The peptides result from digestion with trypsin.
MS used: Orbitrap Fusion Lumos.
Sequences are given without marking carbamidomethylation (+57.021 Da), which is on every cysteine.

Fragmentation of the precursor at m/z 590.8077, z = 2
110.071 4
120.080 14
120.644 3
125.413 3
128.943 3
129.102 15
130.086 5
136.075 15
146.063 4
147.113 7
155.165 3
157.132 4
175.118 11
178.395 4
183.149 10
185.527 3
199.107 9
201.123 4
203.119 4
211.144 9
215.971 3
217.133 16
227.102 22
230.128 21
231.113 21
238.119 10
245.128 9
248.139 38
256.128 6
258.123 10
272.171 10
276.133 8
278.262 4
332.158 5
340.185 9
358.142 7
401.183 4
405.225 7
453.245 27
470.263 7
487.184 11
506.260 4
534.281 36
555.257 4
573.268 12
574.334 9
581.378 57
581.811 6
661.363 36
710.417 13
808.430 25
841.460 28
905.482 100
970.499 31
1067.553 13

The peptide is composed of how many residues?
It has 10 residues.

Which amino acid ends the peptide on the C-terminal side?
The residue is arginine (R).

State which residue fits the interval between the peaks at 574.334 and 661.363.
Measured gap 87.029 versus residue mass 87.032: a match to serine (S).

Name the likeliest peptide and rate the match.
QFPFSSALQR
Posterior probability: 0.99
Next best: none in contention

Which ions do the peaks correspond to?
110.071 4 none
120.080 14 immonium F
120.644 3 none
125.413 3 none
128.943 3 none
129.102 15 none
130.086 5 none
136.075 15 none
146.063 4 none
147.113 7 none
155.165 3 none
157.132 4 none
175.118 11 y1
178.395 4 none
183.149 10 none
185.527 3 none
199.107 9 none
201.123 4 none
203.119 4 none
211.144 9 none
215.971 3 none
217.133 16 none
227.102 22 none
230.128 21 none
231.113 21 none
238.119 10 none
245.128 9 none
248.139 38 a2
256.128 6 none
258.123 10 b2-18
272.171 10 none
276.133 8 b2
278.262 4 none
332.158 5 internal PFS
340.185 9 none
358.142 7 none
401.183 4 none
405.225 7 none
453.245 27 y8^2
470.263 7 none
487.184 11 none
506.260 4 none
534.281 36 none
555.257 4 none
573.268 12 none
574.334 9 y5
581.378 57 none
581.811 6 p-18^2
661.363 36 y6
710.417 13 none
808.430 25 y7
841.460 28 none
905.482 100 y8
970.499 31 none
1067.553 13 none